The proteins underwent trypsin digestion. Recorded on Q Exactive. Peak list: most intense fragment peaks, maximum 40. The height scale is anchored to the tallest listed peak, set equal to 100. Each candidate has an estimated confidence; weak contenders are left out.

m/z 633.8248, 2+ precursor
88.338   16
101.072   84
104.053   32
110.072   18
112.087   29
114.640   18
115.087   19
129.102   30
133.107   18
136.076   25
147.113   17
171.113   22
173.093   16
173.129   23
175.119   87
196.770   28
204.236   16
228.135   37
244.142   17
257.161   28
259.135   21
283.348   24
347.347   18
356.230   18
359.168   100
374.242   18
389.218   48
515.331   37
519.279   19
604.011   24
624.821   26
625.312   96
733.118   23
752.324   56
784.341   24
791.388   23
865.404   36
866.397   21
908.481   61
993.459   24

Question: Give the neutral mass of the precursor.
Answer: Evaluating 2 × (m/z − 1.00728) gives 1265.635 Da.

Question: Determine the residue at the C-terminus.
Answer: Arginine, symbol R.

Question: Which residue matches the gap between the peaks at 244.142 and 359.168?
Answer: The gap equals 115.026 and corresponds to aspartate (D), which has a residue mass of 115.027.

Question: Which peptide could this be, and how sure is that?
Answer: RSDTYELQVR, high

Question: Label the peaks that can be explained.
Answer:
  175.119 y1
  515.331 y4
  908.481 y7
  244.142 b2
  359.168 b3
  752.324 b6
  865.404 b7
  993.459 b8
  257.161 y2-NH3
  624.821 parent-H2O²⁺
  625.312 parent-NH3²⁺
  228.135 internal QV
  101.072 Imm-Q
  112.087 Imm-R-NH3
  136.076 Imm-Y

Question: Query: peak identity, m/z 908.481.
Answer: The peak at m/z 908.481 is the ion y7, which here means the last 7 residues (TYELQVR), charge 1+.

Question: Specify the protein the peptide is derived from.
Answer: Dolichyl-diphosphooligosaccharide--protein glycosyltransferase subunit MAGT1 (LOC127375261, A0A8C4HUA2), residues 142 to 151.

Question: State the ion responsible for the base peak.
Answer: What appears at m/z 359.168 is b3, namely the first 3 residues (RSD), charge 1+.

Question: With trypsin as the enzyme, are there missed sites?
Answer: 1 missed, following R1.